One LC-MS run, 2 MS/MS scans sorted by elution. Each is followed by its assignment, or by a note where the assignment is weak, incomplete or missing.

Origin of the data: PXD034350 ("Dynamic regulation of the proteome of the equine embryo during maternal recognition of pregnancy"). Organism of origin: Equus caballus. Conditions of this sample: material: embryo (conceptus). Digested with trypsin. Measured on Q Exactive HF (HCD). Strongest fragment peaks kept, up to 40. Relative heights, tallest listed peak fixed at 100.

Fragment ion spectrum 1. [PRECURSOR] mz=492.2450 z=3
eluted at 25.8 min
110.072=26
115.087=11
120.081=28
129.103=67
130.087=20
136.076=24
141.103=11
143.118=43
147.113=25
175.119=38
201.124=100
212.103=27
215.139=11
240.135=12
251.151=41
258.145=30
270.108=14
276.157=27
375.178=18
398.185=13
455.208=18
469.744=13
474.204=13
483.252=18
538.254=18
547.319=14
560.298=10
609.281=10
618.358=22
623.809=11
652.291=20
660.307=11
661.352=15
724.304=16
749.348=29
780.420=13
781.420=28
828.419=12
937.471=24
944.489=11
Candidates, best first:
1. DISTNYYASQK(cam)K, moderate, 70%
Peaks accounted for: 201.124 (a2); 129.103 (y1-H2O); 781.420 (y6); 147.113 (y1); 136.076 (immonium Y); 618.358 (y5); 130.087 (y1-NH3); 547.319 (y4); 623.809 (y10^2+); 944.489 (y7)

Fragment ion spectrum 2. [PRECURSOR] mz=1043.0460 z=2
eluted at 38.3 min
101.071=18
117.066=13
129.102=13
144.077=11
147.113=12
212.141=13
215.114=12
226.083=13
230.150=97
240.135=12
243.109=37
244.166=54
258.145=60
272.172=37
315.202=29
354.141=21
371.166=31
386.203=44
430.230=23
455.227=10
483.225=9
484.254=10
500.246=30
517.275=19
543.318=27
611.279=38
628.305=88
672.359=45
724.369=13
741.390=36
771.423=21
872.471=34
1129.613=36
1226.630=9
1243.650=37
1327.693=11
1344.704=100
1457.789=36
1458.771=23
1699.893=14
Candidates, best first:
1. (cam)-SLQNQITNSGLTVELDAPK, moderate, 65%
Peaks accounted for: 1344.704 (y13); 230.150 (a2); 628.305 (b5); 258.145 (b2); 244.166 (y2); 672.359 (y6); 386.203 (b3); 611.279 (b5-NH3); 1243.650 (y12); 243.109 (int. QN); 741.390 (b6); 1457.789 (y14); 1129.613 (y11); 872.471 (y8); 371.166 (int. QNQ); 500.246 (b4); 315.202 (y3); 543.318 (y5); 430.230 (y4); 771.423 (y7); 101.071 (immonium Q); 1699.893 (y16); 724.369 (b6-NH3); 117.066 (a1); 129.102 (y1-H2O); 215.114 (int. QN-CO); 240.135 (b2-H2O); 147.113 (y1); 484.254 (int. LQNQ); 483.225 (b4-NH3); 1226.630 (y12-NH3)